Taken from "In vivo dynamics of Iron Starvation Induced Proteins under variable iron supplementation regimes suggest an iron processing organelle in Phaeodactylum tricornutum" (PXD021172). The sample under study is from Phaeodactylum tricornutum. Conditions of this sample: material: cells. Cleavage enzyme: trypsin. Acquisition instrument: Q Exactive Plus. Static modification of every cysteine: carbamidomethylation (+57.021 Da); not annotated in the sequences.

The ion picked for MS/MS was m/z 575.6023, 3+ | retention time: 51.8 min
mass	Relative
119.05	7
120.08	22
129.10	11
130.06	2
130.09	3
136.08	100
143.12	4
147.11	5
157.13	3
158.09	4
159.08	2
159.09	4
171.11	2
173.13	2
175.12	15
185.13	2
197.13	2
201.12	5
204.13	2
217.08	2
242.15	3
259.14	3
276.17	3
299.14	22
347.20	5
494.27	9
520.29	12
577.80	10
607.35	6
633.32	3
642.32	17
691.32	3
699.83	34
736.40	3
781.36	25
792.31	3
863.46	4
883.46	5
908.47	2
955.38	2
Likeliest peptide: YYDEDRFEIFATR
Chance of being right: 0.99
Mods: none
Molecular formula: C79H109N19O25
Monoisotopic mass: 1723.7842 Da
Precursor mass error: +0.5 ppm
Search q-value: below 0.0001
Organism: Phaeodactylum tricornutum
Neutral mass: 1723.785 Da
Order not shown by the fragments: none
Fragment annotation:
  136.08 imm Y
  699.83 y_11++
  781.36 y_12++
  120.08 imm F
  299.14 a_2
  642.32 y_10++
  175.12 y_1
  520.29 y_8++
  577.80 y_9++
  494.27 y_4
  607.35 y_5
  883.46 y_7
  347.20 y_3
  158.09 y_1-NH3
  736.40 y_6
  259.14 y_2-NH3
  633.32 y_10-H2O++
  276.17 y_2
  691.32 y_11-NH3++